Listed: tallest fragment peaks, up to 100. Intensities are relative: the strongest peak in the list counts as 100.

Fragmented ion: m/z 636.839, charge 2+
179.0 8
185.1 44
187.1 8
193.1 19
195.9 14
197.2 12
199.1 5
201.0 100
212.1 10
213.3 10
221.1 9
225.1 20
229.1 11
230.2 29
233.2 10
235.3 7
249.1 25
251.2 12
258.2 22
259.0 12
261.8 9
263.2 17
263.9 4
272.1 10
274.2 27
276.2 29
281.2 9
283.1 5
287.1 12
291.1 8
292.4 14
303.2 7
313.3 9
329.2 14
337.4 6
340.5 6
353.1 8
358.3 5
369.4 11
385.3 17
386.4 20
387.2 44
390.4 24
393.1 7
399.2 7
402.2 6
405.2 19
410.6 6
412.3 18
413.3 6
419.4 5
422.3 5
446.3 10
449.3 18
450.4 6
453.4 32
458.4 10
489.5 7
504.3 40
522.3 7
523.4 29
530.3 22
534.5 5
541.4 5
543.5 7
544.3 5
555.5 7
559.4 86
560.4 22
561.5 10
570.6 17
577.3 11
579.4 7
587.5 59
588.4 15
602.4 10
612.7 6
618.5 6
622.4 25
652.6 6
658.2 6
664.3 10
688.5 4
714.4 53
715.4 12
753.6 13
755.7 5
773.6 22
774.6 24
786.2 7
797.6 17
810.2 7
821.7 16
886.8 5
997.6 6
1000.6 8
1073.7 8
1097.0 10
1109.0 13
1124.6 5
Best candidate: SLQTEPIVEEK
Estimated confidence: very high, 98%
PTMs: none | Formula: C55H93N13O21 | Theoretical neutral mass: 1271.6609 Da | Matched intensity: 31% | Cleavages seen: 7 of 10 | Taxon: Mus musculus | Measured neutral mass: 1271.663 Da | Order not fixed by the main ion series: S1-L2, P6-I7, E10-K11
Ion assignments:
201.0,b2
258.2,y2-18
276.2,y2
329.2,b3
387.2,y3-18
402.2,a4
405.2,y3
412.3,b4-18
422.3,y7^2+
504.3,y4
559.4,b5
560.4,b5 isotope
714.4,y6
715.4,y6 isotope
997.6,b9

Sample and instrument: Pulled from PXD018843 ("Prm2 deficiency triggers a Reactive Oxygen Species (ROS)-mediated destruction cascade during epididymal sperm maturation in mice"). In terms of species, the sample is from Mus musculus. The peptides result from digestion with trypsin. These are CID spectra acquired on LTQ Orbitrap Elite. The fragment scans are low resolution (about ±0.5 m/z).